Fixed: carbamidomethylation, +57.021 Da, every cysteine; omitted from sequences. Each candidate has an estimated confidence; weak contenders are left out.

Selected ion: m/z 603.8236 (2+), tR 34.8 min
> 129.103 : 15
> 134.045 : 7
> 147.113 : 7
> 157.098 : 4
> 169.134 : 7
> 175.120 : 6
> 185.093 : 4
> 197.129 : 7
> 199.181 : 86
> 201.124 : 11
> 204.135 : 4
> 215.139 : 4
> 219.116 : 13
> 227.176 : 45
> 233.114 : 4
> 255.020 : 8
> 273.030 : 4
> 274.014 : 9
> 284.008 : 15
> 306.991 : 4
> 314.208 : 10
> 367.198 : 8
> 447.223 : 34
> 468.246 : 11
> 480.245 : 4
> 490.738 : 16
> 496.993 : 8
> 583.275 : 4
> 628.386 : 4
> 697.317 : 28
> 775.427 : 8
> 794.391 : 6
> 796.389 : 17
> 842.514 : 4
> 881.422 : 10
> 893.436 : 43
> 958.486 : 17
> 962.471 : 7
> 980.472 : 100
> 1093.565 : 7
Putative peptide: IISPVNDTYGK, secure, 99%
Modified residues: none
Mass error: +2.9 ppm
Cleavages seen: 10 of 10
From protein: Nicotinamide/nicotinic acid mononucleotide adenylyltransferase 3 (NMNAT3, Q96T66)
Observed mass: 1205.633 Da
Assigned peaks: y1-H2O = 129.103; y1 = 147.113; internal-SP-CO = 157.098; internal-PV-CO = 169.134; internal-SP = 185.093; internal-PV = 197.129; a2 = 199.181; internal-IS = 201.124; y2 = 204.135; b2 = 227.176; b3 = 314.208; y3 = 367.198; y8(2+) = 447.223; y4 = 468.246; y9(2+) = 490.738; y5 = 583.275; y6 = 697.317; y7 = 796.389; y8 = 893.436; y9 = 980.472; y10 = 1093.565

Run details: organism=Homo sapiens. Fragmentation was done with HCD.